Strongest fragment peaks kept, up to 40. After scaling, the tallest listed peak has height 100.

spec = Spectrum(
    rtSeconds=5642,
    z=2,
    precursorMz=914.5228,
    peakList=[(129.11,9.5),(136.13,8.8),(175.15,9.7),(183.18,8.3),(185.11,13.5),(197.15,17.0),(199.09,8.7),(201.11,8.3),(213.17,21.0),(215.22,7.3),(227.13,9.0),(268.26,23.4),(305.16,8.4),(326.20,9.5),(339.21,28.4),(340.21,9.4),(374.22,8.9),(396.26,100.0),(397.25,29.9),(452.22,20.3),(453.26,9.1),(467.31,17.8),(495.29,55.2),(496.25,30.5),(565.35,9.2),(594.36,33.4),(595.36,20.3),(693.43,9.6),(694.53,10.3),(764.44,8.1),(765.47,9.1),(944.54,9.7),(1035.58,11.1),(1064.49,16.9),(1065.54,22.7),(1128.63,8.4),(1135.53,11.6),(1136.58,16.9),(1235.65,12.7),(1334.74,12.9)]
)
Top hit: (+26)-LGAAGVVVAGSGVQAIFGTK
Est. probability: 90%
Mods: an acetaldehyde adduct on the N-terminus | Theoretical neutral mass: 1827.0254 Da | Error: +3.1 ppm | Bond coverage: 11 of 19 | Precursor neutral mass: 1827.031 Da | Residues whose order the peaks leave open: L1-G2, G10-A15, G18-K20
Identified fragments:
396.26: b5
495.29: b6
594.36: b7
397.25: b5 M+1
339.21: b4
268.26: b3
452.22: y4
467.31: a6
197.15: b2
1064.49: y11
1135.53: y12
693.43: b8
129.11: y1-H2O
565.35: y5
305.16: y3
764.44: y7 or b9

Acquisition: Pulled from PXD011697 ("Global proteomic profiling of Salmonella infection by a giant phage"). Species sampled: Salmonella phage SPN3US. Sample conditions: material: cells; medium: M9CA medium with glucose. Digestion: trypsin. MS used: Orbitrap Fusion Lumos. Fragment tolerance: 0.5 m/z.